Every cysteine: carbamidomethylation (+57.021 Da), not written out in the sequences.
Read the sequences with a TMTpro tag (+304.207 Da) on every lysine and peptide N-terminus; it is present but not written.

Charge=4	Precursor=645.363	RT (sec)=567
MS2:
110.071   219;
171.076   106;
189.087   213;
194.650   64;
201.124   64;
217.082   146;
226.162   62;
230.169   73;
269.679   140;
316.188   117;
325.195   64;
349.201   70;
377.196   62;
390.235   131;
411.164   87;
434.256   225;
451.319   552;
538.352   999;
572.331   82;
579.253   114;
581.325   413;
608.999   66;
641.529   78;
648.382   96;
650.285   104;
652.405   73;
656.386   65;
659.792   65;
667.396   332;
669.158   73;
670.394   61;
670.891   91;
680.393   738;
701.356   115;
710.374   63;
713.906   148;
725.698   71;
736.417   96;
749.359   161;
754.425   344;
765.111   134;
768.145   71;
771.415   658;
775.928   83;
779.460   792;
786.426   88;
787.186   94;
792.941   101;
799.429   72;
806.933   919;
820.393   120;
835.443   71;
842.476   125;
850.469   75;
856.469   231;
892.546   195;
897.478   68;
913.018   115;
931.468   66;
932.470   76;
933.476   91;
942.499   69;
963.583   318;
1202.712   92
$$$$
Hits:
* EFVVIAPAAHSDAVLSESK, very high, 99%
Monoisotopic mass: 2577.4299 Da | Backbone bonds with an ion: 16 of 18 | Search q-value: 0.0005 | Protein match: Rab3 GTPase-activating protein catalytic subunit (RAB3GAP1, Q15042) | Species: Homo sapiens | Neutral mass: 2577.423 Da | Order taken from the database: P7-A9
Fragment ions: [(110.07, "imm. H"), (189.09, "internal SE-CO"), (201.12, "internal LS"), (217.08, "internal SE"), (226.16, "y1(2+)"), (269.68, "y2(2+)"), (325.20, "y3-H2O(2+)"), (377.20, "internal PAAH"), (411.16, "internal AHSD"), (434.26, "b1"), (451.32, "y1"), (538.35, "y2"), (579.25, "internal PAAHSD"), (581.33, "b2"), (652.41, "a3"), (667.40, "y3"), (670.39, "b10(2+)"), (670.89, "b10(2+) M+1"), (680.39, "b3"), (713.91, "b11(2+)"), (736.42, "y4-H2O"), (754.43, "y4"), (771.42, "b12(2+)"), (779.46, "b4"), (799.43, "y13-H2O(2+)"), (806.93, "b13(2+)"), (835.44, "y14-NH3(2+)"), (856.47, "b14(2+)"), (892.55, "b5"), (913.02, "b15(2+)"), (963.58, "b6"), (1202.71, "b9")]

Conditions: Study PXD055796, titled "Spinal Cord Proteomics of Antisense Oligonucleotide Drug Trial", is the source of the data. Sample source (organism): Homo sapiens. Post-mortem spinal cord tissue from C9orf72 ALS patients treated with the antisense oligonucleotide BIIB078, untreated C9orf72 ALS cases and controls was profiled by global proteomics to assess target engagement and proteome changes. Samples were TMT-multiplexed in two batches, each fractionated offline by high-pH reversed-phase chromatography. Conditions of this sample: run type: fraction series; material: spinal cord tissue; extract: high-pH reversed-phase peptide fraction; fraction: 86. The protein sample was treated with trypsin for digestion. Peptides were fragmented with HCD and the spectra were recorded on Orbitrap Astral.